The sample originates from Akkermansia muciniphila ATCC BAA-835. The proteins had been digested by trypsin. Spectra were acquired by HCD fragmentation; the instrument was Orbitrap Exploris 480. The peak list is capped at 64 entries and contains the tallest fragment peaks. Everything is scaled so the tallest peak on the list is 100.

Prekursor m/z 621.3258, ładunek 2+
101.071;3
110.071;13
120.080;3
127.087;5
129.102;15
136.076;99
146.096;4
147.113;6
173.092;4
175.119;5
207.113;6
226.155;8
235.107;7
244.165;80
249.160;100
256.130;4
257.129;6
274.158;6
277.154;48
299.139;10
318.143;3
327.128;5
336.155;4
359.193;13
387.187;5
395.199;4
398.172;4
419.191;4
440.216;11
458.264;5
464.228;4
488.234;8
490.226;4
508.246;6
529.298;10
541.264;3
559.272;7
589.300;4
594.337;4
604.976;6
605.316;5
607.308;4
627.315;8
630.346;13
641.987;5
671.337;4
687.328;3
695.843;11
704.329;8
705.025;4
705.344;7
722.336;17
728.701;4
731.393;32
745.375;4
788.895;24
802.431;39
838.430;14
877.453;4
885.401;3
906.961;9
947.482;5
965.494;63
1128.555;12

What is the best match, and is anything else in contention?
IYYATTAVDPK
Probability: 99%
Could also be: none

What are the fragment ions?
a2 249.160; imm(Y) 136.076; y2 244.165; y9 965.494; b2 277.154; y8 802.431; y7 731.393; y1-H2O 129.102; y6 630.346; y3 359.193; y10 1128.555; b3 440.216; y5 529.298; y2-H2O 226.155; internal YA 235.107; internal YA-CO 207.113; y1 147.113; y4 458.264; internal TAVD 387.187; y9-H2O 947.482; internal AT 173.092; internal YYA 398.172; internal YAT 336.155; internal YAT-H2O 318.143

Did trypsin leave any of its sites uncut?
No site was missed.

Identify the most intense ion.
m/z 249.160 is assigned as a2, that is, the first 2 residues (IY), charge 1+, minus CO.

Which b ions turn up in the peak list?
b2 and b3.

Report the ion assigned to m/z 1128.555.
At m/z 1128.555: y10, corresponding to the last 10 residues (YYATTAVDPK), charge 1+.